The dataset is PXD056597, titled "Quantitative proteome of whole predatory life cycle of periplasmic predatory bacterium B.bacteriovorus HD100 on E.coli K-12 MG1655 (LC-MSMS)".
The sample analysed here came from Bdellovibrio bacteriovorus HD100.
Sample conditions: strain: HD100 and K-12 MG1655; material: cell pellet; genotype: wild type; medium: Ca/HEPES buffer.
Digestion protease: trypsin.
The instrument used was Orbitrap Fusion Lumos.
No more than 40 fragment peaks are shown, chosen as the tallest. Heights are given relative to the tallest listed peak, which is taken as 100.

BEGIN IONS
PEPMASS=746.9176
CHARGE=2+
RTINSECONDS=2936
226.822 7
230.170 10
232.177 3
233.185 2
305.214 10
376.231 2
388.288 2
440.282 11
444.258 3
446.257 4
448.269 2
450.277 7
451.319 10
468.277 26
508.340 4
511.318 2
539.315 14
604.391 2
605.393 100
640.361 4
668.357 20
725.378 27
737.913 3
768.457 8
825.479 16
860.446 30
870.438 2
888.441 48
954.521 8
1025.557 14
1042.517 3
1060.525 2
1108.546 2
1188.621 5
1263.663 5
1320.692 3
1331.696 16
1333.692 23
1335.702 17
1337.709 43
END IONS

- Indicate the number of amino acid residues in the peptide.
  The peptide is 8 residues long.

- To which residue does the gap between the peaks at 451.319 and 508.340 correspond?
  The gap is 57.021, which matches glycine (G), residue mass 57.021.

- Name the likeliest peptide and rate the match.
  [TMTpro]-YAEGYPGK[TMTpro]
Posterior probability: 0.99

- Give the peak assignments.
  y3 605.39; b5 888.44; a5 860.45; b4 725.38; b1 468.28; b3 668.36; y5 825.48; y7 1025.56; b2 539.32; a1 440.28; y1 451.32; intact tag 305.21; y4 768.46; y6 954.52; y2 508.34; a3 640.36; b7 1042.52; p-H2O(2+) 737.91; b5-H2O 870.44; a2 511.32

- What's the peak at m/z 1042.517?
  m/z 1042.517: b7, the first 7 residues (YAEGYPG), charge 1+.

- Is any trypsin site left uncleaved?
  None were missed.

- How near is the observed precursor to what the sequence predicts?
  Computed m/z 746.9182, giving -0.8 ppm error.

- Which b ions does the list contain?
  b1, b2, b3, b4, b5 and b7.